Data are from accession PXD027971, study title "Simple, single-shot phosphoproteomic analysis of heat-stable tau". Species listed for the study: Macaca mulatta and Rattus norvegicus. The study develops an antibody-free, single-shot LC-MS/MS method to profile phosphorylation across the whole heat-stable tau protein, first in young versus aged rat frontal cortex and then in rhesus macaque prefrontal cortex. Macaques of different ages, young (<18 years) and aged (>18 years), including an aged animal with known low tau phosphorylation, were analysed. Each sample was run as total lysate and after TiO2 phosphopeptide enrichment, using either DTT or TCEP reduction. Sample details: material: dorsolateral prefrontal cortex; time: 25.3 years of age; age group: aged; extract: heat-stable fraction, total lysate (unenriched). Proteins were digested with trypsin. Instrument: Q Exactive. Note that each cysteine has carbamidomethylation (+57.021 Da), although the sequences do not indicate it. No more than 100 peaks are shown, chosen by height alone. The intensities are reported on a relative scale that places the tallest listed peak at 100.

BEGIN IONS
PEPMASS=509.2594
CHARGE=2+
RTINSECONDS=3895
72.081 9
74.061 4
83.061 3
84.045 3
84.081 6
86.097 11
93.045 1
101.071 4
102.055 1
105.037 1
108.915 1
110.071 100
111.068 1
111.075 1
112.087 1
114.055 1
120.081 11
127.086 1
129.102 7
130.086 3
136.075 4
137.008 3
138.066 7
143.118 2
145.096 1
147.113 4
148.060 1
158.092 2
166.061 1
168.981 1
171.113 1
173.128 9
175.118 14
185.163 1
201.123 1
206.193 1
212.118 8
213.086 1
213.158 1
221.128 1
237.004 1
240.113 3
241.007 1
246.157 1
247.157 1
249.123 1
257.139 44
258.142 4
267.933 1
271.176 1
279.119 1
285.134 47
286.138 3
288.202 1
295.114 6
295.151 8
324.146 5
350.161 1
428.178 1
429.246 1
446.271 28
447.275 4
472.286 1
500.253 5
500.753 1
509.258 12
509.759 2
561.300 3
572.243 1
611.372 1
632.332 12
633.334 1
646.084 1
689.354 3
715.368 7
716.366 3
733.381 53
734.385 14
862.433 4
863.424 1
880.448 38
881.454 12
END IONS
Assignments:
ion	m/z
y1 +R	175.12
y2 +L	288.20
y4 +SA	446.27
y5 +D	561.30
y6 +A	632.33
y7 +T	733.38
y8 +F	880.45
b2 +HF	285.13
b5 +TAD	572.24
y1-NH3	158.09
y2-NH3	271.18
y4-NH3	429.25
y7-H2O	715.37
y8-H2O	862.43
y8-NH3	863.42
a2	257.14
precursor-H2O^2	500.25
precursor^2	509.26
FT-CO internal	221.13
FT internal	249.12
imm(T)	74.06
imm(L/I)	86.10
imm(H)	110.07
imm(R-NH3)	112.09
imm(F)	120.08
imm(H) iso1	111.08
a2 iso1	258.14
b2 iso1	286.14
y4 iso1	447.28
precursor-H2O^2 iso1	500.75
precursor^2 iso1	509.76
y6 iso1	633.33
y7-H2O iso1	716.37
y7 iso1	734.39
y8 iso1	881.45
Match: HFTADSALR 0.99
PTMs: none
Formula: C44H68N14O14
Calculated monoisotopic mass: 1016.5039 Da
Mass error: +0.3 ppm
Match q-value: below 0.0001
Neutral mass: 1016.504 Da
Residues whose order the peaks leave open: S6-A7